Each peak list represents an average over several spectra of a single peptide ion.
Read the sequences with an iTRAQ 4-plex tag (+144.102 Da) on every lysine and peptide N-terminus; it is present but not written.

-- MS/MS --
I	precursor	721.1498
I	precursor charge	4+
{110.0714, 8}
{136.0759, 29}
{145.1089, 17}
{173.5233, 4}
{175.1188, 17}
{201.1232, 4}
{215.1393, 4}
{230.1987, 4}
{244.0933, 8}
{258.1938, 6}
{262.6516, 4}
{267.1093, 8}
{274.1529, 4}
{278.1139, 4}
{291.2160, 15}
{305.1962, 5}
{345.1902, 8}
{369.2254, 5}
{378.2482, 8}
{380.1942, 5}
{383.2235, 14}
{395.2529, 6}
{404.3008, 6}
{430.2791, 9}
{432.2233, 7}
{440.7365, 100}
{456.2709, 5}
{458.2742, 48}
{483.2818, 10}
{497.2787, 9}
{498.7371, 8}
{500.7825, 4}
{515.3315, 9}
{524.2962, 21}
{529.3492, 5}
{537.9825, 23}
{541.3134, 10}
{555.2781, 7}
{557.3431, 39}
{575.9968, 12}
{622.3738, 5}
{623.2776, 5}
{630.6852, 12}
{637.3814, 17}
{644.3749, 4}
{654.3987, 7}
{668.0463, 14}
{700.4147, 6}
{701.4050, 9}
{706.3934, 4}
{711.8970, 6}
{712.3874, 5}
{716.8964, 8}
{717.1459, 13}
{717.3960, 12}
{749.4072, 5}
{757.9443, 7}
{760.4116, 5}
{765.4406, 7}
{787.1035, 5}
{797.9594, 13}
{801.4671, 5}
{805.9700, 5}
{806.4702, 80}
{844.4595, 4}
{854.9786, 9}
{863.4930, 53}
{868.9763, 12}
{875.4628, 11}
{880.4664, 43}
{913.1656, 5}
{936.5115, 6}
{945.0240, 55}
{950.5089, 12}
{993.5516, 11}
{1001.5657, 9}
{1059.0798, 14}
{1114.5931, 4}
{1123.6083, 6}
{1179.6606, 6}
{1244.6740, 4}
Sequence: IHELQDIYNPIKERAEELQVR (0.99)
Mods: only the fixed ones | Chemical formula: C122[13C]6H209N35[15N]2O38 | Theoretical neutral mass: 2880.5701 Da | Bond coverage: 16 of 20 | Residues the ladder does not order: K12-E13, A15-E16, L18-V20
Peak annotations: 175.1188 y1 | 515.3315 y4 | 644.3749 y5 | 844.4595 y7 | 500.7825 y8++ | 701.4050 y10++ | 757.9443 y11++ | 806.4702 y12++ | 537.9825 y12+++ | 863.4930 y13++ | 575.9968 y13+++ | 945.0240 y14++ | 1001.5657 y15++ | 668.0463 y15+++ | 1059.0798 y16++ | 706.3934 y16+++ | 1179.6606 y18++ | 875.4628 y20+++ | 258.1938 b1 | 395.2529 b2 | 524.2962 b3 | 262.6516 b3++ | 637.3814 b4 | 765.4406 b5 | 383.2235 b5++ | 880.4664 b6 | 440.7365 b6++ | 993.5516 b7 | 497.2787 b7++ | 797.9594 y12-NH3++ | 854.9786 y13-NH3++ | 936.5115 y14-NH3++ | 1114.5931 y17-NH3++ | 432.2233 b6-NH3++ | 230.1987 a1 | 716.8964 prec-NH3++++ | 244.0933 QD internal | 267.1093 HE internal | 278.1139 YN internal | 380.1942 HEL internal | 110.0714 imm(H) | 136.0759 imm(Y) | 145.1089 whole tag | 717.1459 prec-NH3++++ isotope | 717.3960 prec-NH3++++ 2nd isotope

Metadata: Material from Plasmodium falciparum was analysed. The fragments were produced by HCD.